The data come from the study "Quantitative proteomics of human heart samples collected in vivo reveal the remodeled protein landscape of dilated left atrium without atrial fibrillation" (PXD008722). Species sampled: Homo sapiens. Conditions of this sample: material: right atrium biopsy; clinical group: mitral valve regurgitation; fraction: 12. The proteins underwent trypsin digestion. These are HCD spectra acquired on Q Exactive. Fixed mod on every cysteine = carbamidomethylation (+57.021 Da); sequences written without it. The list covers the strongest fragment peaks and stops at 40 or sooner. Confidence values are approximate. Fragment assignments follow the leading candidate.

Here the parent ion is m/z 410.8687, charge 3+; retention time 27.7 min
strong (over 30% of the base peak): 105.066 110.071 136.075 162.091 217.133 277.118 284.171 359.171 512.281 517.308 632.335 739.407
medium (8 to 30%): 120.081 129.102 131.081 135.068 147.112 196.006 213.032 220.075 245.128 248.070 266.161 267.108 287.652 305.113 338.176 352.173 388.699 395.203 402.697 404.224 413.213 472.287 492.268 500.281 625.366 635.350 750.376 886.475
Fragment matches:
147.11,y1
284.17,y2
413.21,y3
512.28,y4
625.37,y5
739.41,y6
886.48,y7
492.27,y8^2+
248.07,b2
129.10,y1-18
266.16,y2-18
395.20,y3-18
220.08,a2
359.17,internal PFN
110.07,immonium H
120.08,immonium F
Ranked matches:
1. SCPFNIVEHK [0.99]
PTMs: only the fixed ones
Monoisotopic mass: 1229.5863 Da
Precursor error: -1.6 ppm
Share of listed intensity explained: 32%
Taxon: Homo sapiens
Precursor neutral mass: 1229.584 Da